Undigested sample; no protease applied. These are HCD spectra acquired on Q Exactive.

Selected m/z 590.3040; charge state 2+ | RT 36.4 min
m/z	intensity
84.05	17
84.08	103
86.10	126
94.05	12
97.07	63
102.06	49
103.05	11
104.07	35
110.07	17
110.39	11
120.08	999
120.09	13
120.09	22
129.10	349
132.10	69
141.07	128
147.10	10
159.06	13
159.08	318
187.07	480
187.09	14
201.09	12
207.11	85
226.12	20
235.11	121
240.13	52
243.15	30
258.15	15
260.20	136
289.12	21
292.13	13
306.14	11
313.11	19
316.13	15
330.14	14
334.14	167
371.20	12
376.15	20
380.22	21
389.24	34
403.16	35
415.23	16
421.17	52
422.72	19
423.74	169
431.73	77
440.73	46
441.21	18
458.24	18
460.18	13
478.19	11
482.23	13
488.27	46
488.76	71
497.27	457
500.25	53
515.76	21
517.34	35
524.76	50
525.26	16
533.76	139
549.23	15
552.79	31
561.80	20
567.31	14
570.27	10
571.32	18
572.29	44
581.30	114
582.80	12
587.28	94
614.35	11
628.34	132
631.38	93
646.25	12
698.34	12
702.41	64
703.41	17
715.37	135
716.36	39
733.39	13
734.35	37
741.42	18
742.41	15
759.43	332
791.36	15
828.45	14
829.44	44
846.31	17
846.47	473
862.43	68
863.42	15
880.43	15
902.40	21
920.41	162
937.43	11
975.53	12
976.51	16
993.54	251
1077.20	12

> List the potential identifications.
GEFSGANKEKL, 99%

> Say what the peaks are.
132.10 y1 | 260.20 y2 | 389.24 y3 | 517.34 y4 | 631.38 y5 | 702.41 y6 | 759.43 y7 | 380.22 y7++ | 846.47 y8 | 423.74 y8++ | 993.54 y9 | 497.27 y9++ | 561.80 y10++ | 187.07 b2 | 334.14 b3 | 421.17 b4 | 478.19 b5 | 549.23 b6 | 791.36 b8 | 920.41 b9 | 524.76 b10++ | 614.35 y5-NH3 | 741.42 y7-H2O | 742.41 y7-NH3 | 829.44 y8-NH3 | 415.23 y8-NH3++ | 975.53 y9-H2O | 976.51 y9-NH3 | 488.27 y9-H2O++ | 488.76 y9-NH3++ | 552.79 y10-H2O++ | 316.13 b3-H2O | 403.16 b4-H2O | 460.18 b5-H2O | 646.25 b7-NH3 | 902.40 b9-H2O | 515.76 b10-H2O++ | 159.08 a2 | 306.14 a3 | 581.30 prec-H2O++ | 207.11 int(FS-CO) | 235.11 int(FS) | 240.13 int(KE-H2O) | 243.15 int(NK) | 258.15 int(KE) | 292.13 int(FSG) | 330.14 int(SGAN) | 84.05 immonium E-H2O | 84.08 immonium K-NH3 | 86.10 immonium L/I | 102.06 immonium E | 120.08 immonium F

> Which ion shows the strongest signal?
m/z: 120.08 | Ion: immonium F | Description: the immonium ion of phenylalanine

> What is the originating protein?
Thioredoxin (TXN, P10599), residues 87 to 97.

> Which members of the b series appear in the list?
b2, b3, b4, b5, b6, b8, b9 and b10.

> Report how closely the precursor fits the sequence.
Referenced to the computed m/z of 590.3039, the error is +0.3 ppm.